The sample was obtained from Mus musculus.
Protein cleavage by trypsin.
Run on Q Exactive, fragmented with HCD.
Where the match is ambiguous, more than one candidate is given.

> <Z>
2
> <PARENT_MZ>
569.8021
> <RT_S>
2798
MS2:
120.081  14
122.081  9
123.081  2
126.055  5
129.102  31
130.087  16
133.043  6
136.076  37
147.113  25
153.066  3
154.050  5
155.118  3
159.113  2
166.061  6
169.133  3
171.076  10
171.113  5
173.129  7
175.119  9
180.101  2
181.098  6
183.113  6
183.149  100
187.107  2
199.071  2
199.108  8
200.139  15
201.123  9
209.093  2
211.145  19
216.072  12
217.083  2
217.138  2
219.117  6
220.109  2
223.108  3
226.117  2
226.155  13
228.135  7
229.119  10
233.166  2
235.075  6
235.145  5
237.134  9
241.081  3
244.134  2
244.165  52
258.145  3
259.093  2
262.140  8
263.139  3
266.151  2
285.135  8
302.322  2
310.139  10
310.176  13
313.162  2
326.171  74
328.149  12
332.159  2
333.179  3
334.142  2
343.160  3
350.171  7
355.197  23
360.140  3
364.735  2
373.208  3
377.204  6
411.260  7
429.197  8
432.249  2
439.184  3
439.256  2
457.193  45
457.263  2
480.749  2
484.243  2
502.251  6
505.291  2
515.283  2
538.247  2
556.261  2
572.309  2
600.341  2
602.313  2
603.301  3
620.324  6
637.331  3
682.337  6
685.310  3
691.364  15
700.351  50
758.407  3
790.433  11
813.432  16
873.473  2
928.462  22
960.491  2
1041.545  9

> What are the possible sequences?
PIDLPTEEPK (prob. 99%)

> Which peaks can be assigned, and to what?
147.113 y1+ +K; 244.165 y2+ +P; 373.208 y3+ +E; 502.251 y4+ +E; 603.301 y5+ +T; 700.351 y6+ +P; 813.432 y7+ +L; 928.462 y8+ +D; 1041.545 y9+ +I; 211.145 b2+ +PI; 326.171 b3+ +D; 439.256 b4+ +L; 129.102 y1-H2O+; 130.087 y1-NH3+; 226.155 y2-H2O+; 355.197 y3-H2O+; 484.243 y4-H2O+; 682.337 y6-H2O+; 183.149 a2+; 411.260 a4+; 171.113 PT-CO internal; 181.098 PT-H2O internal; 199.108 PT internal; 201.123 ID-CO internal; 229.119 ID internal; 241.081 EE-H2O internal; 259.093 EE internal; 310.139 PTE-H2O internal; 328.149 PTE internal; 360.140 TEE internal; 457.193 PTEE internal

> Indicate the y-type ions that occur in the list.
y1, y2, y3, y4, y5, y6, y7, y8 and y9.

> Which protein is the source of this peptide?
Kallikrein 1-related peptidase b5 (Klk1b5, P15945), residues 138 to 147 (not unique: other genes encoding it, 6).

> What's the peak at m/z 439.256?
The ion b4+ accounts for m/z 439.256: the first 4 residues (PIDL), charge 1+.

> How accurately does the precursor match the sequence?
Computed m/z 569.8032, giving -1.8 ppm error.